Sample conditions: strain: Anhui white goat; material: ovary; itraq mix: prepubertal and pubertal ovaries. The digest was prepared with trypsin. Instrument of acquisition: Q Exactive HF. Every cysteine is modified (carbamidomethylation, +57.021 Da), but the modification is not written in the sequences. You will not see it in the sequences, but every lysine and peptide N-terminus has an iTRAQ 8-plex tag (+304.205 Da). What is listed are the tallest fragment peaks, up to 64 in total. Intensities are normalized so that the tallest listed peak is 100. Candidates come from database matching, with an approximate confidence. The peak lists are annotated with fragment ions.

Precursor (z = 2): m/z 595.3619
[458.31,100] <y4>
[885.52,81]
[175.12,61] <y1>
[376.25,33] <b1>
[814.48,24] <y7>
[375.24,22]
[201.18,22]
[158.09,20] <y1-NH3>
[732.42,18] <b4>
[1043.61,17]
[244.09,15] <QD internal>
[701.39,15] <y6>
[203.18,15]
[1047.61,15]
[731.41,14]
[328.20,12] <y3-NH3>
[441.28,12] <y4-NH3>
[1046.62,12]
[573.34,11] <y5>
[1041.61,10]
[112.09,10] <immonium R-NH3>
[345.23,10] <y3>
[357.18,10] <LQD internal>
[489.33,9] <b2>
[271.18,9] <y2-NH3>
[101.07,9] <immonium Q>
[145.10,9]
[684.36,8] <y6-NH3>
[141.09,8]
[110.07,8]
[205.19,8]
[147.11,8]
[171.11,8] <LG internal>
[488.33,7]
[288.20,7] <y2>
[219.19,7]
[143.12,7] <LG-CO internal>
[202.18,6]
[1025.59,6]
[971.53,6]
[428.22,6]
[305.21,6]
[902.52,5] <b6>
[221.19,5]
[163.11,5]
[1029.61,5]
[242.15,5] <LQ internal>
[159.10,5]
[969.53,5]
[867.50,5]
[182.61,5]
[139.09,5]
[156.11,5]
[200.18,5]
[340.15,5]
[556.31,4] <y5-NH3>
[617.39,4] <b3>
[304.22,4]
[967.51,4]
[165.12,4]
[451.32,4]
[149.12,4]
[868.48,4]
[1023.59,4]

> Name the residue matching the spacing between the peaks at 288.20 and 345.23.
The residue mass of glycine (G) is 57.02, which matches the gap of 57.03.

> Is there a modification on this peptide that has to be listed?
Negative.

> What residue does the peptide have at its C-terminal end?
R, arginine.

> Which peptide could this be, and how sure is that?
* ALQDLGLR	0.99

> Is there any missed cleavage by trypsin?
Zero.

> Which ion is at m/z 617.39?
Peak m/z 617.39 -> b3: the first 3 residues (ALQ), charge 1+.